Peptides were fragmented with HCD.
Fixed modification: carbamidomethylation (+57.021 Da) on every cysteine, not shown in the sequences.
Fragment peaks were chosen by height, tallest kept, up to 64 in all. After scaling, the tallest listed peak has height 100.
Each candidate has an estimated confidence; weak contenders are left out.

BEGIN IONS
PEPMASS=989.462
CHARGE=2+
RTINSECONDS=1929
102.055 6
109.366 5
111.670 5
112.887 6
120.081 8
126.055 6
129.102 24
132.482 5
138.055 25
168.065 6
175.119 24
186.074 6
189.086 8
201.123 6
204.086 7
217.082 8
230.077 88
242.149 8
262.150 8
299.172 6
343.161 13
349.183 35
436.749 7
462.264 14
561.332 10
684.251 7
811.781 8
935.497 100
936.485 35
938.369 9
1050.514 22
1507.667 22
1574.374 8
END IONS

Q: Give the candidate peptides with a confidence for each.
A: DNLQGGDDLDPNYVLSSR
Conf.: 99%
Runners-up: none

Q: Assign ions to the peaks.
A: 175.119 -> y1, 201.123 -> internal LS, 230.077 -> b2, 242.149 -> internal LQ, 262.150 -> y2, 299.172 -> internal LQG, 343.161 -> b3, 349.183 -> y3, 462.264 -> y4, 561.332 -> y5, 935.497 -> y8, 1050.514 -> y9